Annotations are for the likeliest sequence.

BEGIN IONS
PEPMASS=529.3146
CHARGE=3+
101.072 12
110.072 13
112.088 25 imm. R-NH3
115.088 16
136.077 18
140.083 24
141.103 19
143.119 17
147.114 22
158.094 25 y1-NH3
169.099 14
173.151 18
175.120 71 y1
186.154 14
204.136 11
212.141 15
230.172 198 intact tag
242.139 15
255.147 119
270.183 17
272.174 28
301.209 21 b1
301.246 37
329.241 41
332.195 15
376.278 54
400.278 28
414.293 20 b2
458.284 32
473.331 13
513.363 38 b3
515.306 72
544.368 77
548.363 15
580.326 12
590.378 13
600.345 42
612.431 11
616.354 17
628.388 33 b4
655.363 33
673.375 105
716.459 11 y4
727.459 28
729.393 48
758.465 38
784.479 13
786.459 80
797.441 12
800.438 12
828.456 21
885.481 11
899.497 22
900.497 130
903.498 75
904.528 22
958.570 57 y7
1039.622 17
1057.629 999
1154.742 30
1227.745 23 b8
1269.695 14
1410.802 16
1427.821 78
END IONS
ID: [TMT6plex]-ALVDANGK[TMT6plex]PSR
Confidence: moderate
Precursor neutral mass: 1584.922 Da

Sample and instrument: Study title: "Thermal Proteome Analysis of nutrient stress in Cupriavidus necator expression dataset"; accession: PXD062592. The sample is from Cupriavidus necator H16. The sample: strain: H16; material: cells. Proteolysis was carried out with trypsin. The spectra were recorded on Q Exactive. Charge deconvolution was applied to those fragments whose charge was readable.